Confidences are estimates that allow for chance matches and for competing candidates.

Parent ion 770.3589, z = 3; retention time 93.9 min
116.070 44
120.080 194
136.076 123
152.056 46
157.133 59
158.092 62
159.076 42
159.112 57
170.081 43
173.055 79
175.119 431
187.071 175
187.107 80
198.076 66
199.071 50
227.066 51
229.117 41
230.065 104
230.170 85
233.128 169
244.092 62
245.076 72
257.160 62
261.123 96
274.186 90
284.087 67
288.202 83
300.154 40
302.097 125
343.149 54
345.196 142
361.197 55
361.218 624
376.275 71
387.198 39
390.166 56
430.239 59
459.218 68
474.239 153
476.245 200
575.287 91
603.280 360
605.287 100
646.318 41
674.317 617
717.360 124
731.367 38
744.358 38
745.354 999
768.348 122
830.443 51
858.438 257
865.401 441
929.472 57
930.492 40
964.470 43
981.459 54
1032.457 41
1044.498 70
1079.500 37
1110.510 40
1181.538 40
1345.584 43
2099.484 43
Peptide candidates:
  [TMT6plex]-DEEAALADGEDVPYEN[Deamidated]SVR (confidence 99%)
PTMs: a TMT 6/10/11-plex tag on the N-terminus and deamidation on N16
Calculated mass: 2308.0546 Da
Precursor error: +0.1 ppm
Share of listed intensity explained: 83%
Protein: Serine/threonine-protein kinase SMG1 (SMG1, Q96Q15)
Species: Homo sapiens
Neutral mass: 2308.055 Da
Fragment ions:
ion	m/z
b5	745.354
y3	361.218
b4	674.317
y7	865.401
y1	175.119
b3	603.280
b6	858.438
y4	476.245
internal-AD	187.071
internal-PY-CO	233.128
b2	474.239
b1	345.196
internal-DGE	302.097
a5	717.360
imm Y	136.076
y6	768.348
y5	605.287
internal-PY	261.123
a3	575.287
y2	274.186
intact tag	230.170
internal-SV	187.107
internal-DG	173.055
internal-ED	245.076
b8	1044.498
y4-NH3	459.218
internal-DGE-H2O	284.087
y1-NH3	158.092
y2-NH3	257.160
internal-ADG	244.092
b7	929.472
internal-SV-CO	159.112
internal-PYE	390.166
internal-ED-H2O	227.066
a6	830.443
y8	964.470
b11	1345.584
internal-AD-CO	159.076
a4	646.318
internal-LAD	300.154
y9	1079.500

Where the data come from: Material from Homo sapiens was analysed. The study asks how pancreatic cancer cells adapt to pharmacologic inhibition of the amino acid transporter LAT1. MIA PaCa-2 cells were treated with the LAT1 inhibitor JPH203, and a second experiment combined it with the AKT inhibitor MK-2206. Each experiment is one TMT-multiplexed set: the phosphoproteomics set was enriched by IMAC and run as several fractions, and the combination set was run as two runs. Recorded for this sample: strain: MIA PaCa-2; material: cells. Digestion enzyme: trypsin. Mass spectrometer: Q Exactive.